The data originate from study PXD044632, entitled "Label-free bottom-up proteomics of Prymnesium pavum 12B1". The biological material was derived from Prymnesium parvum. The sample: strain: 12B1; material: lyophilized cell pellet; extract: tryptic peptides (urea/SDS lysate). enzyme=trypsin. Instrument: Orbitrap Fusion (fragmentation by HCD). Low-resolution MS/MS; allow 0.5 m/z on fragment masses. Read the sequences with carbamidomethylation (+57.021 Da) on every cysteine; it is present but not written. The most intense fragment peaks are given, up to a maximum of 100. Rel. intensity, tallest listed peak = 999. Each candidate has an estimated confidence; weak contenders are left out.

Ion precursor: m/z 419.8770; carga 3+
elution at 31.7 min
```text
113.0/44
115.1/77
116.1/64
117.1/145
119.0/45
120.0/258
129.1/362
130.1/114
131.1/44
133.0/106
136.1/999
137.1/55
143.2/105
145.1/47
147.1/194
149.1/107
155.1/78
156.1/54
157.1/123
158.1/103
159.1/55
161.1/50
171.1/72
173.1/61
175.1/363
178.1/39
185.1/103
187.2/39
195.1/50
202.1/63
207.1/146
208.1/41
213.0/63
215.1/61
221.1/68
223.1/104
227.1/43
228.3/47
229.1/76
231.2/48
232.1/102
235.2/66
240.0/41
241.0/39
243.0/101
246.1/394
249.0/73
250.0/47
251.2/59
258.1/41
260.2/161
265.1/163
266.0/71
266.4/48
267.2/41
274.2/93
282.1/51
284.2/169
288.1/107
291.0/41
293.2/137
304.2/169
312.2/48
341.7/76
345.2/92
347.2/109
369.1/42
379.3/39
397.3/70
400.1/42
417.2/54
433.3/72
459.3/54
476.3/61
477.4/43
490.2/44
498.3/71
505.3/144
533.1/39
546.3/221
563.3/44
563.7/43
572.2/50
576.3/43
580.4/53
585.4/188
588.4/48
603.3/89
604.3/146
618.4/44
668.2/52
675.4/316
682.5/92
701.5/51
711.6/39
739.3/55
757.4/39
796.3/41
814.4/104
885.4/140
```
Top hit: VCIAGGDSTLHK 99%
Mods: only the fixed ones; Monoisotopic mass: 1256.6183 Da; Share of listed intensity explained: 18%; Backbone bonds with an ion: 9 of 11; Protein match: Uncharacterized protein (AB1Y20_008446, A0AB34IQI5); Protein positions: 493-504; Organism: Prymnesium parvum; Precursor neutral mass: 1256.609 Da
What each peak is: y1 +K at 147.1, y2 +H at 284.2, y3 +L at 397.3, y4 +T at 498.3, y5 +S at 585.4, y5^2 at 293.2, y7 +GD at 757.4, y8 +G at 814.4, y9 +A at 885.4, b2 +VC at 260.2, y1-18 at 129.1, a2 at 232.1, a3 at 345.2